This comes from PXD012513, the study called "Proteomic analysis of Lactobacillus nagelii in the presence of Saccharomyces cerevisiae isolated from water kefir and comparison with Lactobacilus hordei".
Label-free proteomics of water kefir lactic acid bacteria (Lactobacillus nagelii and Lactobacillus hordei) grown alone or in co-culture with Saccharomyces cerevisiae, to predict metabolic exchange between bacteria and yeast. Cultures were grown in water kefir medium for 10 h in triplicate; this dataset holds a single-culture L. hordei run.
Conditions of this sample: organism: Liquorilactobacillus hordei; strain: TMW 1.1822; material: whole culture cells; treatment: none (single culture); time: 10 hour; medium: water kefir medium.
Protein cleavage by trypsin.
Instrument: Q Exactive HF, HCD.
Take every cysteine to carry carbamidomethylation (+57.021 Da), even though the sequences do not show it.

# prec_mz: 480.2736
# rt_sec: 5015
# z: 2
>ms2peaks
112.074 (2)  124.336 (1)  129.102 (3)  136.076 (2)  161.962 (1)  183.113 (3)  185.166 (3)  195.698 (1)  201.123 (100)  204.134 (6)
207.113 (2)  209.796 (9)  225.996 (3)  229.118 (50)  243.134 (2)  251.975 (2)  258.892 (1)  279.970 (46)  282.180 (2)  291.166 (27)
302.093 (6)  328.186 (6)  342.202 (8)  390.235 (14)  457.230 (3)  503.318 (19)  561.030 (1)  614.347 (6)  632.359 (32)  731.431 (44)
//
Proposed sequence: DLVELVSGK
Match probability: 0.99
PTMs: none
Calculated monoisotopic mass: 958.5335 Da
Error: -0.9 ppm
Share of listed intensity explained: 79%
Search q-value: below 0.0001
Taxon: Liquorilactobacillus hordei
Measured neutral mass: 958.533 Da
Order not fixed by the main ion series: D1-L2, G8-K9
Fragment ions: 201.123 [a2], 229.118 [b2], 731.431 [y7], 632.359 [y6], 291.166 [y3], 503.318 [y5], 390.235 [y4], 342.202 [internal LVE], 614.347 [y6-H2O], 204.134 [y2], 328.186 [b3], 129.102 [y1-H2O], 457.230 [b4], 243.134 [internal EL]